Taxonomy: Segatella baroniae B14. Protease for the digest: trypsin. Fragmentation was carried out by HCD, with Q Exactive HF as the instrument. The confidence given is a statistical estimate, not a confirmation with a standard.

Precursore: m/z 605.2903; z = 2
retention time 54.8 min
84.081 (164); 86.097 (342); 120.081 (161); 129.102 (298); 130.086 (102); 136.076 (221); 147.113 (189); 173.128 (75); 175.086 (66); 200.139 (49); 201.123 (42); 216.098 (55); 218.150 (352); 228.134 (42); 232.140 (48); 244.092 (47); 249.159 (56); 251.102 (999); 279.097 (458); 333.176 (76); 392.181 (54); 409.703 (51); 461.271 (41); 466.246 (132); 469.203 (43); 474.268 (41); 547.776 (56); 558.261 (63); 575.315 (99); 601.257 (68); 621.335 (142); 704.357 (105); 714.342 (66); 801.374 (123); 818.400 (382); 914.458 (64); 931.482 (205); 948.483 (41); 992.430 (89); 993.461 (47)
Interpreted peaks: 147.113 y1 | 218.150 y2 | 333.176 y3 | 461.271 y4 | 575.315 y5 | 704.357 y6 | 818.400 y7 | 409.703 y7++ | 931.482 y8 | 466.246 y8++ | 547.776 y9++ | 279.097 b2 | 392.181 b3 | 992.430 b8 | 129.102 y1-H2O | 130.086 y1-NH3 | 200.139 y2-H2O | 201.123 y2-NH3 | 801.374 y7-NH3 | 914.458 y8-NH3 | 251.102 a2 | 216.098 int. NE-CO | 228.134 int. LN | 244.092 int. NE | 84.081 imm K-NH3 | 86.097 imm L/I | 136.076 imm Y
Candidate: DYLNENKDAK
ID confidence: 0.99
Could also be: none close
Modifications: none
Theoretical neutral mass: 1208.5673 Da
Error: -1.1 ppm
Explained intensity: 84%
Cleavages seen: 9 of 9
From protein: Major outer membrane protein OmpA (PBR_1963, D8DWD3)
Species: Segatella baroniae
Specificity: one end was not made by the enzyme
Residues the ladder does not order: none